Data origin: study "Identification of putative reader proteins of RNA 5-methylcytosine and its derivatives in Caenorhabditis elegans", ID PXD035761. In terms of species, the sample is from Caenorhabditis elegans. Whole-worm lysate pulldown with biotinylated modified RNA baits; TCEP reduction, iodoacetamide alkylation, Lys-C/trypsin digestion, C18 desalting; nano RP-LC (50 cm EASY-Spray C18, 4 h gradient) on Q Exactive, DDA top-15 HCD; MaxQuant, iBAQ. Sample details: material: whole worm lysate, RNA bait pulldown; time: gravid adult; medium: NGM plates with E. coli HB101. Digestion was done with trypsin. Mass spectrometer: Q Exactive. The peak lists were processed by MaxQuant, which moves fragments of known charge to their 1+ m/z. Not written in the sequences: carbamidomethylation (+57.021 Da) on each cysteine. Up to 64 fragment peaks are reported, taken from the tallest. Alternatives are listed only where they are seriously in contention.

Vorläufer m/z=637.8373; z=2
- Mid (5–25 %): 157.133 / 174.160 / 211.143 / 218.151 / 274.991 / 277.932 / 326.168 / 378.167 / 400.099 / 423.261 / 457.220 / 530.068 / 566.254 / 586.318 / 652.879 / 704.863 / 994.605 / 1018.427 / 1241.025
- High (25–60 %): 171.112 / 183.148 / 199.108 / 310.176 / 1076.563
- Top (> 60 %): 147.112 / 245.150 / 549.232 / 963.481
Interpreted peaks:
147.112  y1 +K
310.176  y2 +Y
423.261  y3 +L
586.318  y4 +Y
963.481  y7 +DYV
1076.563  y8 +L
199.108  b2 +TP
171.112  a2
183.148  internal-PL-CO
211.143  internal-PL
378.167  internal-DYV
ID: TPLDYVYLYK
Confidence: 0.99
PTMs: none; Calculated monoisotopic mass: 1273.6594 Da; Precursor error: +0.5 ppm; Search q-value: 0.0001; From protein: NADH dehydrogenase [ubiquinone] 1 alpha subcomplex subunit 9, mitochondrial (nduf-9, Q9N3H3); Location: 237-246; Residues the ladder does not order: T1-P2, D4-V6